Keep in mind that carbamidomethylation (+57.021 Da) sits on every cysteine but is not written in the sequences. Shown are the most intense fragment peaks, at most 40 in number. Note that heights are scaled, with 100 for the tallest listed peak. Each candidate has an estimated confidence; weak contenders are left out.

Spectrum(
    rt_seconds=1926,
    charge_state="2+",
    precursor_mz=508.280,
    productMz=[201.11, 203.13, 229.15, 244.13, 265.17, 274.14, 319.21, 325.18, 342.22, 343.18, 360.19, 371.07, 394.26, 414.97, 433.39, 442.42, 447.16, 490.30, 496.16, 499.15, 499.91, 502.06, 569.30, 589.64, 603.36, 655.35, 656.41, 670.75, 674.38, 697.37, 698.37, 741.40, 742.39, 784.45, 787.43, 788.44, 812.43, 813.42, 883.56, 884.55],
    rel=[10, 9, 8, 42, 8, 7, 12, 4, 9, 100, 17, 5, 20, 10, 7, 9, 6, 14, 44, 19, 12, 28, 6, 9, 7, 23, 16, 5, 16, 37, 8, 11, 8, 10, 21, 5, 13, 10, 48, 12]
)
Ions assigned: 883.56 b9+; 697.37 b7+; 787.43 y8+; 394.26 y8++; 499.15 parent-H2O++; 674.38 y7+; 884.55 b9+ 13C; 319.21 y3+; 784.45 b8+; 201.11 a2+; 342.22 b3+; 698.37 b7+ 13C; 229.15 b2+; 603.36 y6+; 447.16 y5+; 569.30 b5+; 788.44 y8+ 13C; 325.18 b3-NH3+
Assignment: DILARGASVN
Conf.: 99%
Modified residues: none | Chemical formula: C42H74N14O15 | Calculated monoisotopic mass: 1014.5458 Da | Bond coverage: 7 of 9 | From protein: Beta-galactosidase (GLB1, P16278) | Residues: 295-304 | Species: Homo sapiens | Termini: one end was not made by the enzyme | Order not shown by the fragments: D1-I2, G6-A7

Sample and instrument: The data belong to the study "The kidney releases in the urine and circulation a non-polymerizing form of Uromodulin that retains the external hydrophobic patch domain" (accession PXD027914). The sample was sourced from Homo sapiens. Recorded for this sample: method: Orbitrap Fusion Lumos, chymotrypsin digest, CID. The proteins had been digested by chymotrypsin. Spectra were acquired by CID fragmentation. Fragments were measured at unit resolution, so match them within 0.5 m/z.